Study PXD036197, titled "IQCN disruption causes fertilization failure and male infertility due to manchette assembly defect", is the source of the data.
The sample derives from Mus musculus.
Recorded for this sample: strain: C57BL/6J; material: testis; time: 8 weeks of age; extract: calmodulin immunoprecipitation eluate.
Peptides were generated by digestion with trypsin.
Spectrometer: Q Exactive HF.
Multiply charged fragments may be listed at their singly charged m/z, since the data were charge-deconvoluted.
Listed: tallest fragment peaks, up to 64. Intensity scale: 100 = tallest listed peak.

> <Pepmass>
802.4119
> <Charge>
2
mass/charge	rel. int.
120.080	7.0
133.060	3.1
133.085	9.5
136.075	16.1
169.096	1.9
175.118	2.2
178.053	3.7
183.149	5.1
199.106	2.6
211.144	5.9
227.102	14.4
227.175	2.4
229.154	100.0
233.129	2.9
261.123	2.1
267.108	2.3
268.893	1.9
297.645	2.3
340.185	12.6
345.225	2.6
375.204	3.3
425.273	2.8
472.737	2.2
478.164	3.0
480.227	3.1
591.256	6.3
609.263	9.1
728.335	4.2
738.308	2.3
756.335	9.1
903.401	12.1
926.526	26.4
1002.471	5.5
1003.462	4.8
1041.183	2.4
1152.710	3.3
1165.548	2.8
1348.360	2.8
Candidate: EHDNLFFVYPIPL - 99%
Molecular formula: C79H110N16O20
Calculated mass: 1602.8082 Da
Precursor mass error: +0.6 ppm
Matched intensity: 63%
Cleavages seen: 7 of 12
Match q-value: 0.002
Species: Mus musculus
Observed mass: 1602.809 Da
Peptide ends: one end was not made by the enzyme
Order taken from the database: E1-H2, D3-L5, P10-I11, P12-L13
Matched peaks: imm F at 120.080, imm Y at 136.075, y2-H2O at 211.144, y2 at 229.154, internal YP-CO at 233.129, internal YP at 261.123, b2 at 267.108, internal NLF at 375.204, b4-H2O at 478.164, b5-H2O at 591.256, b5 at 609.263, a6 at 728.335, b6 at 756.335, b7 at 903.401, b8 at 1002.471, b9 at 1165.548